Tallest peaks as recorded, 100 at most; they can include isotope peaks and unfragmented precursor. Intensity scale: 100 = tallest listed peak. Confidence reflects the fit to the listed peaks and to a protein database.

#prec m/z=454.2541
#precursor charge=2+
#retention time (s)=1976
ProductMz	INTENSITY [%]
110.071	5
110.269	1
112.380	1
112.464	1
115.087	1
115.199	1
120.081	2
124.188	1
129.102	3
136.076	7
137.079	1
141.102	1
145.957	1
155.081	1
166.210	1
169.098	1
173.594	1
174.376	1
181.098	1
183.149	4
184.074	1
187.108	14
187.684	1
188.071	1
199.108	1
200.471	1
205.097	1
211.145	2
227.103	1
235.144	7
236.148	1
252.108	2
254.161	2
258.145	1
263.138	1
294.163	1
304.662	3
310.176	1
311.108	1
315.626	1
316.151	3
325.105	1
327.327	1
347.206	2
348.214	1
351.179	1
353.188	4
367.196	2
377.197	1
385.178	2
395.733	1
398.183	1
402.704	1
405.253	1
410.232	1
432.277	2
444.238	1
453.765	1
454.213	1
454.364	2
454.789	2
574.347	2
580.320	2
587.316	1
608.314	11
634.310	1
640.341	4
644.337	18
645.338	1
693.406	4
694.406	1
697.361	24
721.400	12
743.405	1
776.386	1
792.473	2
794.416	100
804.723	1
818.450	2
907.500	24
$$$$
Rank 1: LPGPREAPA
Est. probability: 99%
Alternative assignments: none found
PTMs: none
Formula: C40H66N12O12
Theoretical neutral mass: 906.4923 Da
Error: +1.5 ppm
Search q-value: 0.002
Order not shown by the fragments: P4-E6
Matched peaks: 794.416 y8, 697.361 y7, 907.500 precursor, 187.108 y2, 721.400 b7, 608.314 int PGPREA, 693.406 a7, 640.341 y6, 183.149 a2, 818.450 b8, 254.161 int PR, 211.145 b2, 347.206 b4-H2O, 258.145 y3, 155.081 int PG, 169.098 y2-H2O, 694.406 a7+i

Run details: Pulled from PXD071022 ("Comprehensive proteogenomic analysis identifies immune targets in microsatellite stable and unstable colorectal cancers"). Sample: Homo sapiens. Conditions of this sample: material: primary tumor tissue (colon); clinical group: colorectal adenocarcinoma; extract: HLA class I peptides (W6/32 immunoprecipitation). The workflow contained no protease digestion step. Source instrument: Orbitrap Ascend.